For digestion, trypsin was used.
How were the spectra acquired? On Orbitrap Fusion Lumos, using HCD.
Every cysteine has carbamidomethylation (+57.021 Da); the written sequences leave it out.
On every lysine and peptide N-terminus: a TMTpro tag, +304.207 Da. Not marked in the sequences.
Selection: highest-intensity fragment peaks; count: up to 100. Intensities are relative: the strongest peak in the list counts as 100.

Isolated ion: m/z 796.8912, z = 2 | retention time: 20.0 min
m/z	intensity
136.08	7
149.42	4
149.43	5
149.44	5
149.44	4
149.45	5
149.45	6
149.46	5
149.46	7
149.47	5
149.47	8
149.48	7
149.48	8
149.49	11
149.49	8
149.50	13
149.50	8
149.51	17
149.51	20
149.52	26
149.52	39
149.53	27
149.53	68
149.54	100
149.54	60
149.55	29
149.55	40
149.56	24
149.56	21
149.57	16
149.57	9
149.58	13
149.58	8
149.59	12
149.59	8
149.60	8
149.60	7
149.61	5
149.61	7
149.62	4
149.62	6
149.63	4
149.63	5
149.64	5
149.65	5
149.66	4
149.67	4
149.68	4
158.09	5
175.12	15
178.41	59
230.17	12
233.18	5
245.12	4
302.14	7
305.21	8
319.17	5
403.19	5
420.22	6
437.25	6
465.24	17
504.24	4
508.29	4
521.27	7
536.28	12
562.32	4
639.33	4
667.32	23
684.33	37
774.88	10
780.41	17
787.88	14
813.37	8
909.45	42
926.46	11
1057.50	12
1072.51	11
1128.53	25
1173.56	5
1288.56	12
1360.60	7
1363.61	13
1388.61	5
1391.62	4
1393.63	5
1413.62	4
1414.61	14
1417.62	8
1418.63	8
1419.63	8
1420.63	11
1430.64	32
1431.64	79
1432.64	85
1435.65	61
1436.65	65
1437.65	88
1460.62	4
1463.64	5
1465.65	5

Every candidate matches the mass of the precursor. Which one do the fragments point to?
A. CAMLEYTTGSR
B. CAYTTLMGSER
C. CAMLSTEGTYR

The answer is CAMLEYTTGSR, option A.

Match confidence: 99%
Peak identities: 175.12 [y1 +R], 319.17 [y3 +GS], 420.22 [y4 +T], 521.27 [y5 +T], 684.33 [y6 +Y], 813.37 [y7 +E], 926.46 [y8 +L], 1057.50 [y9 +M], 1128.53 [y10 +A], 465.24 [b1 +C], 536.28 [b2 +A], 667.32 [b3 +M], 780.41 [b4 +L], 909.45 [b5 +E], 1072.51 [b6 +Y], 1173.56 [b7 +T], 158.09 [y1-NH3], 245.12 [y2-NH3], 302.14 [y3-NH3], 403.19 [y4-NH3], 504.24 [y5-NH3], 437.25 [a1], 508.29 [a2], 639.33 [a3], 787.88 [precursor-H2O 2+], 136.08 [imm Y], 305.21 [whole tag]